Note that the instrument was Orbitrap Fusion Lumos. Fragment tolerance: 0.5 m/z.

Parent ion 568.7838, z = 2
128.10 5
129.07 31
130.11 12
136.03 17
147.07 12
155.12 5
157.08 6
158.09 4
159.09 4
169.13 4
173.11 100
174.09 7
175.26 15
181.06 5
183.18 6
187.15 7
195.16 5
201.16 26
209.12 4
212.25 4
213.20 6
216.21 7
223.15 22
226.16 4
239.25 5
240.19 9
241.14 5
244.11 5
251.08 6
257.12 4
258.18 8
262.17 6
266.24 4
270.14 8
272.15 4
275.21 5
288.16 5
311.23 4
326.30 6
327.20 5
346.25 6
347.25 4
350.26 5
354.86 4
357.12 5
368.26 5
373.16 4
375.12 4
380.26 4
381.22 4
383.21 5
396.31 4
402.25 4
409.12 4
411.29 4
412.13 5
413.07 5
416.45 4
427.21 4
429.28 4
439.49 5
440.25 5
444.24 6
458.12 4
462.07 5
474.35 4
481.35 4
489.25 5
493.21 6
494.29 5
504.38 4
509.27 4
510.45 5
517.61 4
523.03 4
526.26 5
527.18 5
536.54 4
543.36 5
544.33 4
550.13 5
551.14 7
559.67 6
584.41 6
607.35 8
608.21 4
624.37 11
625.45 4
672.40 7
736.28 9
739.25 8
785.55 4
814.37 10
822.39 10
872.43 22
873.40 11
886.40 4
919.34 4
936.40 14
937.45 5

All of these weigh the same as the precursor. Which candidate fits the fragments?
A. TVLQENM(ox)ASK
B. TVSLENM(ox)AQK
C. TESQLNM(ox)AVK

Option: B; peptide: TVSLENM(ox)AQK. b and y ions matched to peaks: 4 for A, 10 for B and 3 for C.

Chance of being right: 99%
Peak labels:
| m/z | ion |
|---|---|
| 173.11 | a2 |
| 129.07 | y1-18 |
| 201.16 | b2 |
| 936.40 | y8 |
| 147.07 | y1 |
| 736.28 | y6 |
| 607.35 | y5 |
| 270.14 | b3-18 |
| 493.21 | y4 |
| 346.25 | y3 |
| 275.21 | y2 |
| 288.16 | b3 |
| 383.21 | b4-18 |
| 937.45 | y8+i |
| 257.12 | y2-18 |
| 919.34 | y8-17 |
| 608.21 | y5+i |